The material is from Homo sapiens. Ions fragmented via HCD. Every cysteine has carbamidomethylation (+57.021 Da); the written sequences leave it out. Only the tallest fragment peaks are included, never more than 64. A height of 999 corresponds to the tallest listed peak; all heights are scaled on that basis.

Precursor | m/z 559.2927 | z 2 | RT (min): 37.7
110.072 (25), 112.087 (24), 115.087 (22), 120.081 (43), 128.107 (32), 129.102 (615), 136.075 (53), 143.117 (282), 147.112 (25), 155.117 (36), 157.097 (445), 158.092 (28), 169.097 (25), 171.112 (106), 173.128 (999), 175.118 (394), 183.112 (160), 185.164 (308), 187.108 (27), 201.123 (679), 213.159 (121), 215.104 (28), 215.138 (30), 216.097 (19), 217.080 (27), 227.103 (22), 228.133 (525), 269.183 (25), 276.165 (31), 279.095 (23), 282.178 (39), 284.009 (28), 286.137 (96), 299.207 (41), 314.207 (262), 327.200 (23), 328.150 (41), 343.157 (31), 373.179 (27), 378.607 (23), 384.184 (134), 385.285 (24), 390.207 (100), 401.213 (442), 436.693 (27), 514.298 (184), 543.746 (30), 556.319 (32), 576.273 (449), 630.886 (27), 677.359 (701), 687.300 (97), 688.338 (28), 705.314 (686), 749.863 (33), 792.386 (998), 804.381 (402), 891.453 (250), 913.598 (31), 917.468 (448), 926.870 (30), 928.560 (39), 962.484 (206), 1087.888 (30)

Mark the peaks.
112.087 Imm-R-NH3, 158.092 y1-NH3, 173.128 a2, 175.118 y1, 183.112 b2-H2O, 185.164 VL-CO internal, 201.123 b2, 213.159 VL internal, 216.097 NT internal, 276.165 y2, 286.137 VEG internal, 314.207 b3, 373.179 y3-NH3, 390.207 y3, 576.273 y5, 687.300 y6-H2O, 705.314 y6, 804.381 y7, 917.468 y8

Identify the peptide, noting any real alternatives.
TVLVEGENTR (confidence 99%)

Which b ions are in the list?
b2 and b3.